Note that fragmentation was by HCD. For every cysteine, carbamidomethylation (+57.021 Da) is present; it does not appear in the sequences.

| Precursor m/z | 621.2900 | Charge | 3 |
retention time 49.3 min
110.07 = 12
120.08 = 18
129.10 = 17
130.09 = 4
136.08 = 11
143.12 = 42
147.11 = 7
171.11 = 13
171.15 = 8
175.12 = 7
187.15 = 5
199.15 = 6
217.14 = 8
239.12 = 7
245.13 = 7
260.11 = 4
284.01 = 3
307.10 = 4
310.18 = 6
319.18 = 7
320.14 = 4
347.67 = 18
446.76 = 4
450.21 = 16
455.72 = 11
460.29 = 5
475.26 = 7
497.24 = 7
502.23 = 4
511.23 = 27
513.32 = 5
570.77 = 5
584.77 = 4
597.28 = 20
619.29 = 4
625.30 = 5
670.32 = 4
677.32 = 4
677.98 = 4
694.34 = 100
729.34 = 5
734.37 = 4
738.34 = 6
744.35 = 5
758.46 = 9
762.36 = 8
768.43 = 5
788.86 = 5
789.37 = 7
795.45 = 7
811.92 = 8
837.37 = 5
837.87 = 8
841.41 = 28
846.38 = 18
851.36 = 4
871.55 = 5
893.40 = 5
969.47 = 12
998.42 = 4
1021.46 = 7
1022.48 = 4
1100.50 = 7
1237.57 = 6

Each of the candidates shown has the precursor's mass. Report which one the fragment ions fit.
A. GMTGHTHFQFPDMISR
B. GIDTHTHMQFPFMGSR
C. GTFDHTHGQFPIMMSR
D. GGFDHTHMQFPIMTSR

Answer: B
Match counts for b and y ions: 3 for A, 21 for B, 2 for C and 1 for D.

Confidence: 99%
Ion assignments:
175.12 → y1
319.18 → y3
450.21 → y4
597.28 → y5
694.34 → y6
347.67 → y6 2+
841.41 → y7
969.47 → y8
1100.50 → y9
1237.57 → y10
619.29 → y10 2+
738.34 → y12 2+
788.86 → y13 2+
846.38 → y14 2+
171.11 → b2
625.30 → b6
762.36 → b7
893.40 → b8
1021.46 → b9
511.23 → b9 2+
584.77 → b10 2+
677.32 → y6-NH3
729.34 → y12-H2O 2+
837.37 → y14-H2O 2+
837.87 → y14-NH3 2+
744.35 → b7-H2O
502.23 → b9-H2O 2+
143.12 → a2
217.14 → int(FP-CO)
239.12 → int(TH)
245.13 → int(FP)
260.11 → int(MQ)
110.07 → imm. H
120.08 → imm. F
789.37 → y13 2+ isotope